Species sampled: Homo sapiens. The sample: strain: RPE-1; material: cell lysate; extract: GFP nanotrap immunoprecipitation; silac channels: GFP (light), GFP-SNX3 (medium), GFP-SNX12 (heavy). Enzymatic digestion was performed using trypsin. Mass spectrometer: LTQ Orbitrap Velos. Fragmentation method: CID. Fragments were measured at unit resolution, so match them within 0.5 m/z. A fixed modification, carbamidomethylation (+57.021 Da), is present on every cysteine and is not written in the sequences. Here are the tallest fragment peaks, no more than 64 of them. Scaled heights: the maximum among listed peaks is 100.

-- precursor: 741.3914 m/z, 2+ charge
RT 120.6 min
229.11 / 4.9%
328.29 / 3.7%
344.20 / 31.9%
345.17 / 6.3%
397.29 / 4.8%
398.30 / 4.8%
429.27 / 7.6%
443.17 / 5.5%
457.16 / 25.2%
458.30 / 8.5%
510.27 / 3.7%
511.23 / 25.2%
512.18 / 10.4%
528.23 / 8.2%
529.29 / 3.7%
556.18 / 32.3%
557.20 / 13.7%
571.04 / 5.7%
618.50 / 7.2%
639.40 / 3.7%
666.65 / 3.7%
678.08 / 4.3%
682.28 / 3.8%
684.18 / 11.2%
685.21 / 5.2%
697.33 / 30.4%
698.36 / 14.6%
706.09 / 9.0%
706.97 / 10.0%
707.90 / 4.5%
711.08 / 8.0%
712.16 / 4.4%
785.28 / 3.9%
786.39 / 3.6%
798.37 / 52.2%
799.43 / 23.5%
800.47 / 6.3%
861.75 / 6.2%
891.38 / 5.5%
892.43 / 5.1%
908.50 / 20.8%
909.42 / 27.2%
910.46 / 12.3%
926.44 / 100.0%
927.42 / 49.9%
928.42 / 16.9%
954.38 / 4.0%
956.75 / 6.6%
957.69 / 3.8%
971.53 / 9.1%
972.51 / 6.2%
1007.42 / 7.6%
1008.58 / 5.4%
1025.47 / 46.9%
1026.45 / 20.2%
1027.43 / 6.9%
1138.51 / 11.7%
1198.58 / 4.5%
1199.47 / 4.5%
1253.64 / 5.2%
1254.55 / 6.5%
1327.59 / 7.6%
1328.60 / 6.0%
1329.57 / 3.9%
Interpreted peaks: 926.44 y7, 798.37 y6, 927.42 y7 iso1, 1025.47 y8, 556.18 b5, 344.20 b3, 697.33 y5, 909.42 y7-NH3, 457.16 b4, 511.23 y4, 799.43 y6 iso1, 908.50 y7-H2O, 1026.45 y8 iso1, 698.36 y5 iso1, 557.20 b5 iso1, 910.46 y7-NH3 iso1, 1138.51 y9, 684.18 b6 or y11^2, 512.18 y4 iso1, 971.53 b8, 458.30 b4 iso1, 528.23 a5, 1327.59 b11, 1007.42 y8-H2O, 429.27 a4, 972.51 b8 iso1, 1328.60 b11 iso1, 1008.58 y8-H2O iso1, 1253.64 y10, 229.11 b2, 397.29 y3, 1198.58 b10, 954.38 b8-NH3, 785.28 b7
Interpretation: DLDLVQTWNLEK[+8.0142] (prob. 99%)
Modified residues: a heavy SILAC label on K12 | Formula: C60[13C]6H104N14[15N]2O22 | Monoisotopic mass: 1480.7653 Da | Error: +2.0 ppm | Explained intensity: 79% | Cleavages seen: 10 of 11 | Protein: Microtubule-actin cross-linking factor 1, isoforms 1/2/3/4/5 (MACF1, Q9UPN3) | Measured neutral mass: 1480.768 Da | Order not fixed by the main ion series: D1-L2